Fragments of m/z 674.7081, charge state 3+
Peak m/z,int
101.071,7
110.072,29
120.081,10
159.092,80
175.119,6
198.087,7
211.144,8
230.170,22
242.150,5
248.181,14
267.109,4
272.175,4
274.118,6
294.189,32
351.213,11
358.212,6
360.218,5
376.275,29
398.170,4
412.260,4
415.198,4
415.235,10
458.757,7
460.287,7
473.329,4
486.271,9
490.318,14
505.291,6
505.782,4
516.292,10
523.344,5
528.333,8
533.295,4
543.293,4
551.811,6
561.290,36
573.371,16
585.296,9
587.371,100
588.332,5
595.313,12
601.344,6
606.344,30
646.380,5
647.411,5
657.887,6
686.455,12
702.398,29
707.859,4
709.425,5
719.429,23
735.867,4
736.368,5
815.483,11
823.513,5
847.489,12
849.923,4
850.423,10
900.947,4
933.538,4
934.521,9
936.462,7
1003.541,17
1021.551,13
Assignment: [+229.1629]-GFATIQSSWLDPNK[+229.1629] - very strong, 99%
Theoretical neutral mass: 2021.0988 Da
Precursor mass error: +1.8 ppm
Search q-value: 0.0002
Observed mass: 2021.102 Da
Annotation: 376.28 = y1, 490.32 = y2, 587.37 = y3, 294.19 = y3 2+, 702.40 = y4, 815.48 = y5, 606.34 = b4, 719.43 = b5, 847.49 = b6, 934.52 = b7, 1021.55 = b8, 588.33 = b4-H2O, 1003.54 = b8-H2O, 242.15 = internal-IQ, 274.12 = internal-SW, 415.20 = internal-WLD, 101.07 = Imm-Q, 120.08 = Imm-F, 159.09 = Imm-W, 230.17 = cleaved tag

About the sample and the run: The sample comes from Oceanidesulfovibrio marinus. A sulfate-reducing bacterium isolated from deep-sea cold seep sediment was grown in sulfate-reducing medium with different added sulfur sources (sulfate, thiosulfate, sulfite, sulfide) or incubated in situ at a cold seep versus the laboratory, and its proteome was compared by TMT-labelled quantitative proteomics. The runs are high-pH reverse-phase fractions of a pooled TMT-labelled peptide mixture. Recorded for this sample: run type: fraction series; strain: CS1; material: cells. Enzyme used for proteolysis: trypsin. The instrument in this experiment was Q Exactive Plus; ions were fragmented by HCD.